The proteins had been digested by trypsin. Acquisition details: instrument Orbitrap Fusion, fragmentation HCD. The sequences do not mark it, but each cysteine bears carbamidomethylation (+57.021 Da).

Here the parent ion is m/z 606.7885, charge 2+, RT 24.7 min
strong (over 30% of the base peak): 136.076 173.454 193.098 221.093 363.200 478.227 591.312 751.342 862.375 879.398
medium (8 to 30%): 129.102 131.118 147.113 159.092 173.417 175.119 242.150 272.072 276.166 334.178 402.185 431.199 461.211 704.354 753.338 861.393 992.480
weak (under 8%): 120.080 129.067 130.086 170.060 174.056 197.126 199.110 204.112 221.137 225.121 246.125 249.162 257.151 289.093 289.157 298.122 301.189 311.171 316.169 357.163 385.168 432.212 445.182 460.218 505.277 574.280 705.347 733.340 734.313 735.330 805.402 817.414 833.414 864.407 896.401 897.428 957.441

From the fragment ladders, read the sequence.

A precursor at m/z 606.7885 with charge 2+ means a neutral mass of 1211.562 Da.

y ladder, read from the C-terminal end, beginning with water plus a proton (19.018):
y1 175.119: +156.101 = R
y2 276.166: +101.047 = T
y3 363.200: +87.034 = S
y4 478.227: +115.027 = possibly D
y5 591.312: +113.085 = L/I
y6 751.342: +160.030 = C(+57.02)
y7 879.398: +128.056 = Q
y8 992.480: +113.082 = L/I
From the end of the y ladder to the whole peptide (MH+): 220.09 = tentatively G + Y, order unknown

With a proton (1.007) as the starting point, the b ladder from the N-terminus reads:
b2 221.093: +220.086 = tentatively G + Y, order unknown
b3 334.178: +113.085 = L/I

From these steps alone: [gap 220.086]LQCL[gap 115.027]STR. L = Leu or Ile.

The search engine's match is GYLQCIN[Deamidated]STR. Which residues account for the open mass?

GY accounts for the 220.086 gap (calc. 220.085).
N[Deamidated] accounts for the 115.027 gap (calc. 115.027).
The whole peptide comes to 1211.560 Da, against 1211.562 measured.

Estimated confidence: 99%
Peak assignments: {"175.119": "y1", "276.166": "y2", "363.200": "y3", "478.227": "y4", "591.312": "y5", "751.342": "y6", "879.398": "y7", "992.480": "y8", "221.093": "b2", "334.178": "b3", "460.218": "y4-H2O", "574.280": "y5-NH3", "733.340": "y6-H2O", "734.313": "y6-NH3", "861.393": "y7-H2O", "862.375": "y7-NH3", "431.199": "y7-H2O^2", "316.169": "b3-H2O", "193.098": "a2", "242.150": "LQ internal", "402.185": "LQC internal", "136.076": "immonium Y"}